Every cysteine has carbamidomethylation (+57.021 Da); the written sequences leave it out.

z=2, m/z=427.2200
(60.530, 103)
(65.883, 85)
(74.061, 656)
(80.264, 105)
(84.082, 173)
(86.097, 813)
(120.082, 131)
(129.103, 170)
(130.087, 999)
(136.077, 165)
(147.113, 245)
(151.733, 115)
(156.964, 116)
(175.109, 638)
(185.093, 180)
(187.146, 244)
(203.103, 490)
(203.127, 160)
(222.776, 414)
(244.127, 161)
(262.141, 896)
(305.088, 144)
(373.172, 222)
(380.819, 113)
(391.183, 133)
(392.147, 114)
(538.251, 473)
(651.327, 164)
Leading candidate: TTIFEDK
Confidence: 99%
Other contenders: none in contention
Mods: none
Molecular formula: C38H60N8O14
Precursor error: +3.0 ppm
Explained intensity: 77%
Bond coverage: 5 of 6
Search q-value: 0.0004
Protein: Peptidase M20 dimerisation domain-containing protein (SMACR_06937, A0A8S8ZS56)
Protein positions: 351-357
Protein's organism: Sordaria macrospora
Observed mass: 852.425 Da
Residues whose order the peaks leave open: none
Matched peaks:
y1	147.113
y2	262.141
y3	391.183
y4	538.251
b2	203.103
y1-H2O	129.103
y1-NH3	130.087
y2-H2O	244.127
y3-H2O	373.172
b2-H2O	185.093
a1	74.061
a2	175.109
int. FED	392.147
K-NH3 immonium	84.082
L/I immonium	86.097
F immonium	120.082

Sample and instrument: The sample was prepared from Sordaria macrospora. The proteins underwent trypsin digestion. The instrument was Q Exactive HF, and the fragmentation method was HCD.